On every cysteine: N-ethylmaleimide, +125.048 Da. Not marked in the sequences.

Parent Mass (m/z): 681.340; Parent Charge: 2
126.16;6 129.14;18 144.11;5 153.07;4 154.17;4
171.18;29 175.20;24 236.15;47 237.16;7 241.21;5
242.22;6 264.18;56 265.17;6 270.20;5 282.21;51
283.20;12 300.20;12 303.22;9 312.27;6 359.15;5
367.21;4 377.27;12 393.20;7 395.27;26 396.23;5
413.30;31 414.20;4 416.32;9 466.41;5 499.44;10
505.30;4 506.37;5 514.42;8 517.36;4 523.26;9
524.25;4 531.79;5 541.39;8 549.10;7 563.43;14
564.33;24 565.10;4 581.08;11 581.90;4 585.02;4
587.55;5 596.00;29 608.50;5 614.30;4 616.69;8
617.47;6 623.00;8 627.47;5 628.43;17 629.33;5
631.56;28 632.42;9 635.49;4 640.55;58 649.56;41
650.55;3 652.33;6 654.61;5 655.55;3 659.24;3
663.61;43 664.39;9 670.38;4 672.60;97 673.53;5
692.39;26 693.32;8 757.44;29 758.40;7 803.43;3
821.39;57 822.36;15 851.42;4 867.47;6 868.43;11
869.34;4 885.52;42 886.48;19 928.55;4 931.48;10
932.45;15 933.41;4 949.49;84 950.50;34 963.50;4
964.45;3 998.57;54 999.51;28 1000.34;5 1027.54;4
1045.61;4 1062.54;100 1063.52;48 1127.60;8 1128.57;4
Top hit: (+42.01)-EKLQEEM(+15.99)LQR (confidence 85%); alternatively something else (confidence 15%)
PTMs: acetylation on the N-terminus and oxidation on M7
Calculated monoisotopic mass: 1360.6657 Da
Intensity explained: 47%
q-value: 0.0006
Marked peaks: 175.20 [y1 +R], 303.22 [y2 +Q], 416.32 [y3 +L], 563.43 [y4 +M(+15.99)], 692.39 [y5 +E], 821.39 [y6 +E], 949.49 [y7 +Q], 1062.54 [y8 +L], 531.79 [y8++], 596.00 [y9++ +K], 300.20 [b2 +(+42.01)-EK], 413.30 [b3 +L], 541.39 [b4 +Q], 670.38 [b5 +E], 803.43 [y6-H2O], 931.48 [y7-H2O], 932.45 [y7-NH3], 1045.61 [y8-NH3], 282.21 [b2-H2O], 395.27 [b3-H2O], 523.26 [b4-H2O], 652.33 [b5-H2O], 928.55 [b7-H2O], 144.11 [a1], 672.60 [prec-H2O++], 414.20 [b3 isotope], 693.32 [y5 isotope], 822.36 [y6 isotope], 933.41 [y7-NH3 isotope], 950.50 [y7 isotope], 1063.52 [y8 isotope]

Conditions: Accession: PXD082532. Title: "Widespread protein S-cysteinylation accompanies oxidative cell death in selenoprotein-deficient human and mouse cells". Species listed for the study: Homo sapiens and Mus musculus. Sample details: extract: in-gel tryptic digest. The enzyme used for digestion was trypsin. Measured on Orbitrap Fusion Lumos (HCD). Fragment masses are of low resolution, good to about 0.5 m/z.